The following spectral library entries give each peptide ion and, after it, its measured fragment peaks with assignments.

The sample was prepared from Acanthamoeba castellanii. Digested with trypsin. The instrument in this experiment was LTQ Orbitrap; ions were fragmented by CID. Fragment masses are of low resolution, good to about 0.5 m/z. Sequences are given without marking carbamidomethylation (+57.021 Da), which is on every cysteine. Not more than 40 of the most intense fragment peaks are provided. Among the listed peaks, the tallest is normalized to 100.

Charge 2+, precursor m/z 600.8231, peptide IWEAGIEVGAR
272.15:16.2[a2] 300.21:48.9[b2] 303.24:12.5[y3] 402.33:14.9[y4] 429.20:19.8[b3] 500.32:23.6[b4] 501.33:7.4[b4+i] 528.29:9.6 531.41:37.8[y5] 537.97:5.7
544.57:20.3[y10^2] 555.14:5.1 557.35:8.2[b5] 564.27:5.1 565.40:9.9 572.17:6.5 573.42:6.9 582.32:36.8 583.35:29.8 584.46:9.4
586.00:6.1 588.77:5.4 591.77:6.7 592.61:16.2 644.47:16.2[y6] 645.38:5.8[y6+i] 670.43:17.3[b6] 671.46:6.0[b6+i] 701.57:41.9[y7] 702.54:17.8[y7+i]
703.54:5.2 772.51:49.9[y8] 773.59:8.4[y8+i] 799.45:8.3[b7] 800.44:7.5 898.66:7.6[b8] 901.56:100.0[y9] 902.59:35.6[y9+i] 942.74:5.7 1055.68:5.9
Match probability: 99%

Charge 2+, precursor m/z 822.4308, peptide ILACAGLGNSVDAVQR
303.14:10.6[y2] 402.28:8.8[y3] 416.23:5.8 473.29:24.5[y4] 558.36:5.5 586.30:19.4[b6] 588.12:30.9[y5] 671.43:10.3[a7] 673.81:13.5[y13^2] 674.62:9.0
681.37:5.3[b7-H2O] 687.39:14.7[y6] 699.38:28.4[b7] 700.95:15.4 709.56:68.6[y14^2] 756.44:12.7[b8] 757.56:6.8[b8+i] 766.21:8.2[y15^2] 774.37:24.9[y7] 775.40:5.5[y7+i]
805.02:13.1 813.57:20.9[precursor-H2O^2] 853.47:6.8[b9-NH3] 888.34:18.1[y8] 889.55:11.6 928.58:9.1 945.58:100.0[y9] 946.56:30.3[y9+i] 1038.56:7.3[b11-H2O] 1056.65:9.1[b11]
1058.67:15.4[y10] 1059.60:10.4[y10+i] 1099.80:6.4 1115.60:43.2[y11] 1116.71:17.4[y11+i] 1171.60:10.3[b12] 1186.73:24.0[y12] 1225.66:6.4[b13-NH3] 1324.81:7.0[b14-NH3] 1470.12:6.3
Match probability: 99%

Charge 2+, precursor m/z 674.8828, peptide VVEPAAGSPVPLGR
442.31:22.0[y4] 443.42:6.3[y4+i] 502.34:4.7 511.52:100.0[y11^2] 530.11:3.7 557.84:7.1 567.25:22.2[b6] 576.01:28.5[y12^2] 583.03:3.9 587.41:5.3
588.39:4.0 593.75:3.7 617.56:4.1 624.49:5.5[b7] 630.14:5.1 638.44:22.4[y6] 639.56:6.2[y6+i] 644.54:4.3 645.58:3.4 652.33:3.4
656.61:19.1 657.52:17.0 658.43:5.2 660.89:4.7 661.73:5.1 665.38:12.0 666.22:11.0 692.72:5.1 711.51:7.6[b8] 726.56:3.4
774.05:4.2 782.50:27.8[y8] 783.59:7.3[y8+i] 853.58:8.4[y9] 854.76:4.5[y9+i] 907.73:7.7 990.59:3.8 1021.62:32.1[y11] 1022.70:14.3[y11+i] 1057.70:7.8
Match probability: 99%